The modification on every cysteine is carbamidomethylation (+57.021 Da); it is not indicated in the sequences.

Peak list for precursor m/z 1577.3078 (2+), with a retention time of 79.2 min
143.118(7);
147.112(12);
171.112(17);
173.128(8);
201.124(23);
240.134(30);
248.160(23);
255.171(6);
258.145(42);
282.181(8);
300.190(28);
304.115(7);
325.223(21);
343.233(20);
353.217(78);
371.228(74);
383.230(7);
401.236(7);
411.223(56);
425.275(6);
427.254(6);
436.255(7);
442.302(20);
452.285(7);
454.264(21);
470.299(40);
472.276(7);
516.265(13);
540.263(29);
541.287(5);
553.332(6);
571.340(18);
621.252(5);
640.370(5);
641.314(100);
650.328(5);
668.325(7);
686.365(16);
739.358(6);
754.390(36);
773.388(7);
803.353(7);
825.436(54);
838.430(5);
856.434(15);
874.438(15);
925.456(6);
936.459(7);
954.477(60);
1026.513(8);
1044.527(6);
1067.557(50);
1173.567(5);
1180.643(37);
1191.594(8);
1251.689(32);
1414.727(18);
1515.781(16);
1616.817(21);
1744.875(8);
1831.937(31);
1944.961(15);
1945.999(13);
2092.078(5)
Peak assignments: y5 641.314, b4-18 353.217, b4 371.228, y8 954.477, y3 411.223, y7 825.436, y9 1067.557, b3 258.145, b5 470.299, y10 1180.643, y6 754.390, y11 1251.689, y16 1831.937, b3-18 240.134, y4 540.263, VSL internal 300.190, y2 248.160, SL internal 201.124, y14 1616.817, a5 442.302, a4 343.233, b6 571.340, y12 1414.727, b2 171.112, y13 1515.781, b7 686.365, b9-18 856.434, b9 874.438, y1 147.112, b12-18 1191.594, y15 1744.875, VSL-18 internal 282.181, SL-28 internal 173.128, y8-18 936.459, SLVT internal 401.236, TDS internal 304.115, b5-18 452.285, a2 143.118, b6-18 553.332, ALIE internal 427.254, b11-18 1044.527, y18 2092.078
What it could be:
- AVSLVTDSTSTFLSQTTYALIEAITEYTK (almost certain)
Elemental formula: C141H225N31O50; Monoisotopic mass: 3152.6017 Da; Backbone bonds with an ion: 24 of 28; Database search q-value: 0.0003; Source protein: Diablo IAP-binding mitochondrial protein (DIABLO, Q9NR28); Location: 77-105; Protein's organism: Homo sapiens; Precursor neutral mass: 3152.601 Da; Residues whose order the peaks leave open: A1-V2, S8-T9, S10-T11, F12-L13

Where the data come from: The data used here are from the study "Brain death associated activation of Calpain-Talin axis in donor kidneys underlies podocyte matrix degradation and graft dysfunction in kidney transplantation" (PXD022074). The sample is from Homo sapiens. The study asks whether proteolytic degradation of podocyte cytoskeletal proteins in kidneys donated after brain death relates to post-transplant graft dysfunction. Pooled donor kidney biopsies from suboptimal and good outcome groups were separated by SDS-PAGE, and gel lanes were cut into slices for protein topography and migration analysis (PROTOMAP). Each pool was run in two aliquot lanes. Sample conditions: run type: fraction series; material: kidney cortex biopsy, pooled; fraction: gel slice 20. Peptides were generated by digestion with trypsin. Instrument for these spectra: Q Exactive HF.